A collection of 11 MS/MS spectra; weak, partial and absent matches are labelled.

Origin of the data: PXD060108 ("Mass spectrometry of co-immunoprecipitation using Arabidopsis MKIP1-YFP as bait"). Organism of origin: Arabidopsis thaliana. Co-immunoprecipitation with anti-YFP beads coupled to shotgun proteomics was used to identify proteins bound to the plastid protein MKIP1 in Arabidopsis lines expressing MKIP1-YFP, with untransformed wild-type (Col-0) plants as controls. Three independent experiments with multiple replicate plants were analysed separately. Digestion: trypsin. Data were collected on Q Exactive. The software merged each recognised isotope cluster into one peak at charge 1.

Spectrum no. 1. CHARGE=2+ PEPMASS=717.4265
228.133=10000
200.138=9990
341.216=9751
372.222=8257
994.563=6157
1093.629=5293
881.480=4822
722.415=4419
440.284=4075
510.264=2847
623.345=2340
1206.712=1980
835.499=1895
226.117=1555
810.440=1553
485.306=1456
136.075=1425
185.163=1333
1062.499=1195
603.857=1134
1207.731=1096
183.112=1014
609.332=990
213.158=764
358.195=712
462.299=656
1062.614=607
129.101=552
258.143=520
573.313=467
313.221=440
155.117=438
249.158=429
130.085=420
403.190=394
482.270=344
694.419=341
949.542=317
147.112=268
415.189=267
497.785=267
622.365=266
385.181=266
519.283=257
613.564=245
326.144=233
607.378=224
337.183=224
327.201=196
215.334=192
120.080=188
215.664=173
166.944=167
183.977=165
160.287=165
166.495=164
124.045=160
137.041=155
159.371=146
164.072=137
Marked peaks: y1 +K at 147.11, y3 +PQ at 372.22, y4 +I at 485.31, y5 +H at 622.37, y7 +ST at 810.44, y8 +A at 881.48, y9 +I at 994.56, y9++ at 497.79, y10 +V at 1093.63, y11 +L at 1206.71, y11++ at 603.86, b2 +NI at 228.13, b3 +L at 341.22, b4 +V at 440.28, b9 at 949.54, b10 +I at 1062.61, y1-H2O at 129.10, y1-NH3 at 130.09, y2-NH3 at 258.14, b6-NH3 at 607.38, a2 at 200.14, a3 at 313.22, internal LV-CO at 185.16, internal LV at 213.16, internal PQ at 226.12, internal STH at 326.14
Candidate: NILVIASTHIPQK (0.99)

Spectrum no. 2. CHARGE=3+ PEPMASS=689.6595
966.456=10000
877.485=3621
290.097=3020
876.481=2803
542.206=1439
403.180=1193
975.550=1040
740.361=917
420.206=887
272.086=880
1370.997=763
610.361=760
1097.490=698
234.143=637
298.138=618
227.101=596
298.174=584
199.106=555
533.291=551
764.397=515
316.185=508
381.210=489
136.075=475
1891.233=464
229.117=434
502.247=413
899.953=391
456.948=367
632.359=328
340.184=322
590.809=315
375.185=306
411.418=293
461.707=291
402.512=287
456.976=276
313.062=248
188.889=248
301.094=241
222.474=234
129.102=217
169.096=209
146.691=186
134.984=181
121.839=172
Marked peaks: y3 +SFK at 381.21, y6 +IMD at 740.36, y8 +PE at 966.46, y9 +M at 1097.49, b3 +TTI at 316.19, y1-H2O at 129.10, b3-H2O at 298.17, internal PAE at 298.14, internal PEI at 340.18, internal PAEDE at 542.21
Candidate: TTILPAEDEMPEIMDSFK (0.90)

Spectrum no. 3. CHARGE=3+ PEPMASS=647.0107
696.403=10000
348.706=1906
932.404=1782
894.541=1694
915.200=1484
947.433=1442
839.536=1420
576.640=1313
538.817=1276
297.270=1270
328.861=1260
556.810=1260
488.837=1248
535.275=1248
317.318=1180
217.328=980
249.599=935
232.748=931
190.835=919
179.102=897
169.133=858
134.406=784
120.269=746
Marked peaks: y6 at 696.40, y6++ at 348.71, y8 +VV at 894.54, b9 at 932.40
Candidate: EESGPPTSFIVVPEVVPR (0.60); or none of these (0.40)

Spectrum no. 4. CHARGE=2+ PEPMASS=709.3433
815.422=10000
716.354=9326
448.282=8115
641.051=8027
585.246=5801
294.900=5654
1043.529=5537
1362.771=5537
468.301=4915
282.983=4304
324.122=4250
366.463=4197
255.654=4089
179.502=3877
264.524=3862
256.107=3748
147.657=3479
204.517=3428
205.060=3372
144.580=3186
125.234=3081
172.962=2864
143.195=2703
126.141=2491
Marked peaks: y6 at 716.35, y7 +V at 815.42, y9 +EV at 1043.53, b6-H2O at 585.25
Candidate: SGETEVVEPSEVR (0.90)

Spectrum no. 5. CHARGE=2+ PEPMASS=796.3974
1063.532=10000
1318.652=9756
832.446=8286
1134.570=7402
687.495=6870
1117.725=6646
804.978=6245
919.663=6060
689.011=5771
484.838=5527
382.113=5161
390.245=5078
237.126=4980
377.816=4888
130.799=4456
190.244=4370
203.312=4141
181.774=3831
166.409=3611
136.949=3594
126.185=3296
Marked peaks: y8 at 832.45, y11 +GSS at 1063.53, y12 +A at 1134.57, y14 +PS at 1318.65
Candidate: VSSPSAGSSPSVSSSIR (0.90)

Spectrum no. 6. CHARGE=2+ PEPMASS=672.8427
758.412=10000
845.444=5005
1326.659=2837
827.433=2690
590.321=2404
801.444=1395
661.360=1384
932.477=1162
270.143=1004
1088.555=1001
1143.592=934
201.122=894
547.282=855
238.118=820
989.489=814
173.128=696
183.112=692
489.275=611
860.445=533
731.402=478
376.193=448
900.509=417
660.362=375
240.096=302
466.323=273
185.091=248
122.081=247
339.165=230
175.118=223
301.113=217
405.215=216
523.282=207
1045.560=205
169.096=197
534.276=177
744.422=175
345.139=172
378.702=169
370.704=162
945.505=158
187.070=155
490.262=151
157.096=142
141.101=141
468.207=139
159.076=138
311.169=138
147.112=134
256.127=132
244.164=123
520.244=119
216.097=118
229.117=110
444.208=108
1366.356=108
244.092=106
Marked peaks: y1 +R at 175.12, y4 +SVE at 490.26, y5 +G at 547.28, y6 +I at 660.36, y7 +A at 731.40, y8 +E at 860.45, y9 +E at 989.49, y10 +V at 1088.56, b2-NH3 at 240.10, b3-NH3 at 339.17, b4-NH3 at 468.21
Candidate: QQVEEAIGSVER (0.90)

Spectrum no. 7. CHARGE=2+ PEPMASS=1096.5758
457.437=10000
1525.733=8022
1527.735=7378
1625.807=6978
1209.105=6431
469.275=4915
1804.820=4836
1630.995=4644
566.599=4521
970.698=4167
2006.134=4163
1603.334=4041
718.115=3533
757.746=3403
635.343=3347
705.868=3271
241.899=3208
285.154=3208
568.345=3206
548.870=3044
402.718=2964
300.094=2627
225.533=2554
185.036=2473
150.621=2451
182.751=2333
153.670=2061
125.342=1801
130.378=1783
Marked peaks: y15 at 1525.73, b3 +GQV at 285.15, b5 +LA at 469.28, b6 +V at 568.35
Candidate: GQVLAVVGGGDTATEEALYLTK (0.60); or none of these (0.40)

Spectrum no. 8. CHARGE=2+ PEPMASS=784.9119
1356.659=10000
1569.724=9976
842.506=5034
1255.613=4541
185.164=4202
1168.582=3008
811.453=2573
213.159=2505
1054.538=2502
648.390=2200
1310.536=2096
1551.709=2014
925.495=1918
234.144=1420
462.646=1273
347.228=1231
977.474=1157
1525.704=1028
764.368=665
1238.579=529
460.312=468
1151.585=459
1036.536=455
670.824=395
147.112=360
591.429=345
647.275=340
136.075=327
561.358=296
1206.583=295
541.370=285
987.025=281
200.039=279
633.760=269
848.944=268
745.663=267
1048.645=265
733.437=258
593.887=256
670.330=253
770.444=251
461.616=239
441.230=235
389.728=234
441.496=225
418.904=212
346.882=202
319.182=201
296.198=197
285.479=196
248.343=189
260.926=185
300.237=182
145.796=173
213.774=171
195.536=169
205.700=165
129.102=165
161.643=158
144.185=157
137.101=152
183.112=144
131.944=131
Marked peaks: y1 +K at 147.11, y2 +S at 234.14, y3 +L at 347.23, y4 +I at 460.31, y5 +T at 561.36, y6 +S at 648.39, y7 +Y at 811.45, y8 +N at 925.50, y9 +E at 1054.54, y10 +N at 1168.58, y11 +S at 1255.61, y12 +T at 1356.66, b2 +IV at 213.16, y1-H2O at 129.10, y9-H2O at 1036.54, y11-NH3 at 1238.58, b3-H2O at 296.20, a2 at 185.16, Imm-Y at 136.08
Candidate: IVTSNENYSTILSK (0.99)

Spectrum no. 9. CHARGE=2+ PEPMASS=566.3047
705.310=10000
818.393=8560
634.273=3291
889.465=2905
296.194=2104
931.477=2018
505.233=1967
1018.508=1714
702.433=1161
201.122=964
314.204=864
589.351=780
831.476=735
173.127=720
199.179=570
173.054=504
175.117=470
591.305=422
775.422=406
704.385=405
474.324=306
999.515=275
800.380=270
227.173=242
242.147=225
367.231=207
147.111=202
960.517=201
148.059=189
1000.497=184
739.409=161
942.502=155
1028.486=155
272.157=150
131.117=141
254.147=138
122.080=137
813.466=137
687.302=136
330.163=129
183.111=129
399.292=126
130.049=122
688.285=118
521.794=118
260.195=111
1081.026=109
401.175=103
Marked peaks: y1 +R at 175.12, y4 +SNE at 505.23, y5 +E at 634.27, y6 +A at 705.31, y7 +L at 818.39, y8 +I at 931.48, y9 +S at 1018.51, b2 +LS at 201.12, b3 +I at 314.20, y3-NH3 at 401.18, y6-H2O at 687.30, y6-NH3 at 688.29, y7-H2O at 800.38, y9-H2O at 1000.50, b2-H2O at 183.11, b3-H2O at 296.19, a2 at 173.13, internal IL-CO at 199.18, internal IL at 227.17
Candidate: LSILAESNER (0.99)

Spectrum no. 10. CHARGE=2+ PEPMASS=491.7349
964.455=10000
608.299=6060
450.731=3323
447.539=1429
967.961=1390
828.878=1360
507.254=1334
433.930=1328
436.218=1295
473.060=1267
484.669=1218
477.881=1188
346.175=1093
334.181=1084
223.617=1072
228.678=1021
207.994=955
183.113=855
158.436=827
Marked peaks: y4 at 436.22, y5 +A at 507.25, y6 +T at 608.30
Candidate: QVM[Oxidation]TASSSR (0.90)

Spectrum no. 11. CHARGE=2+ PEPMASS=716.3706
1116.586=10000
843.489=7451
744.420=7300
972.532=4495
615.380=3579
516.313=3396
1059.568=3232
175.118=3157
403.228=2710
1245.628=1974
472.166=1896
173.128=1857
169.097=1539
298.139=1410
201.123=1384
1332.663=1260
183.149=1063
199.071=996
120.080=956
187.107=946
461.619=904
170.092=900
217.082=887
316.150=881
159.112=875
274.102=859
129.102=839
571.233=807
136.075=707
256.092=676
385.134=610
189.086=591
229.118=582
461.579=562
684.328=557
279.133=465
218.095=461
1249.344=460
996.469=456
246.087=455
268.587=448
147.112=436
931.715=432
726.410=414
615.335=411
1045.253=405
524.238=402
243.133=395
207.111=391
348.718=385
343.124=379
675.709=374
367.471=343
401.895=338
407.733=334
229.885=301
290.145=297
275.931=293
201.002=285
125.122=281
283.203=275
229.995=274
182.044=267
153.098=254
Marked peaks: y1 +R at 175.12, y2 +D at 290.15, y3 +L at 403.23, y4 +L at 516.31, y5 +V at 615.38, y6 +E at 744.42, y7 +V at 843.49, y8 +E at 972.53, y9 +S at 1059.57, y10 +G at 1116.59, y11 +E at 1245.63, y12 +S at 1332.66, b2 +VS at 187.11, b3 +E at 316.15, y6-H2O at 726.41, b2-H2O at 169.10, b3-H2O at 298.14, b6-H2O at 571.23, a2 at 159.11, internal SE-CO at 189.09, internal SE-H2O at 199.07, internal EV-CO at 201.12, internal SE at 217.08, internal EV at 229.12, internal SEG-H2O at 256.09, internal SEG at 274.10
Candidate: VSEGSEVEVLLDR (0.99)